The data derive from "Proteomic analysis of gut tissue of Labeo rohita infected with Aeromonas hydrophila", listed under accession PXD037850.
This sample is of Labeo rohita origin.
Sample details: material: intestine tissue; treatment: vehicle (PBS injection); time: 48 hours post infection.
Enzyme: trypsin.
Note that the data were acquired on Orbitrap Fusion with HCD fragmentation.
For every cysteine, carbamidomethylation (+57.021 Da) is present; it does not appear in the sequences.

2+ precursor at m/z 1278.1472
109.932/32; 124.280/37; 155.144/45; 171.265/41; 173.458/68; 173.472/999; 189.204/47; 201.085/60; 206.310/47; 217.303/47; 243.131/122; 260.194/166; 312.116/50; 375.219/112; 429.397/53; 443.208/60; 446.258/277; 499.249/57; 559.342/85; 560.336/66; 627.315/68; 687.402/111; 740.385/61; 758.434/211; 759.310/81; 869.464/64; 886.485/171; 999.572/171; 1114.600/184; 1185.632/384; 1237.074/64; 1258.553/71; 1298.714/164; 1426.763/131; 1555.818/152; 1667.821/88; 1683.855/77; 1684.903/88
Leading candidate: LEAESNDLQEQIADLQAQIADLK
Confidence: 99%
Lower-ranked matches: none found
Elemental formula: C108H179N29O42 | Error: +1.4 ppm | Bond coverage: 17 of 22 | Protein's organism: Labeo rohita
Peak annotations:
109.932/32 ?; 124.280/37 ?; 155.144/45 ?; 171.265/41 ?; 173.458/68 ?; 173.472/999 ?; 189.204/47 ?; 201.085/60 int EA; 206.310/47 ?; 217.303/47 ?; 243.131/122 b2; 260.194/166 y2; 312.116/50 ?; 375.219/112 y3; 429.397/53 ?; 443.208/60 b4; 446.258/277 y4; 499.249/57 int LQEQ; 559.342/85 y5; 560.336/66 ?; 627.315/68 ?; 687.402/111 y6; 740.385/61 ?; 758.434/211 y7; 759.310/81 b7; 869.464/64 y8-NH3; 886.485/171 y8; 999.572/171 y9; 1114.600/184 y10; 1185.632/384 y11; 1237.074/64 ?; 1258.553/71 ?; 1298.714/164 y12; 1426.763/131 y13; 1555.818/152 y14; 1667.821/88 ?; 1683.855/77 y15; 1684.903/88 ?